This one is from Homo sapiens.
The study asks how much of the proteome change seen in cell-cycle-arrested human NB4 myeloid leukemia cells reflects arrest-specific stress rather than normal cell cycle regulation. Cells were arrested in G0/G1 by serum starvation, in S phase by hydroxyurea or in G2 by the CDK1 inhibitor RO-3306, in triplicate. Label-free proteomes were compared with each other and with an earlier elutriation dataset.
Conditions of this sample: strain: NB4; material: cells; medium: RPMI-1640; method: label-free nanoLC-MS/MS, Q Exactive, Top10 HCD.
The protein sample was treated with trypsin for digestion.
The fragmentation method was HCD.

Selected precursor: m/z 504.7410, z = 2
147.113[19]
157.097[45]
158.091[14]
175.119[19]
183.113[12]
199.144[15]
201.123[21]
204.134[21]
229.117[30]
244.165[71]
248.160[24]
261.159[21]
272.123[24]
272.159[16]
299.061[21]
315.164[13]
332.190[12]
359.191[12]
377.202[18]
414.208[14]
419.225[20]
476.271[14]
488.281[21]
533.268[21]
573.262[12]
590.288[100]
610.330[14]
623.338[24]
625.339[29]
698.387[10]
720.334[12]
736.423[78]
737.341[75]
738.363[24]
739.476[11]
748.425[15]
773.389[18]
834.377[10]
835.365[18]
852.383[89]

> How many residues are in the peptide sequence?
It contains 9 residues.

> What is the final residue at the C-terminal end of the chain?
Lysine (K).

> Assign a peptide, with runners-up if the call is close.
(carb)-LDFGNSQGK - 0.99

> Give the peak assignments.
147.113 y1
157.097 b1
204.134 y2
272.123 b2
315.164 y3-17
332.190 y3
419.225 y4
533.268 y5
573.262 y6-17
590.288 y6
720.334 y7-17
834.377 y8-18
852.383 y8

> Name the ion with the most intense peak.
Ion: y6. m/z: 590.288. Corresponds to the last 6 residues (GNSQGK), charge 1+.

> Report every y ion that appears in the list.
y1, y2, y3, y4, y5, y6 and y8.

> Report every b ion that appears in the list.
b1 and b2.

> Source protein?
Gamma-glutamylcyclotransferase (GGCT, O75223), residues 51 to 59.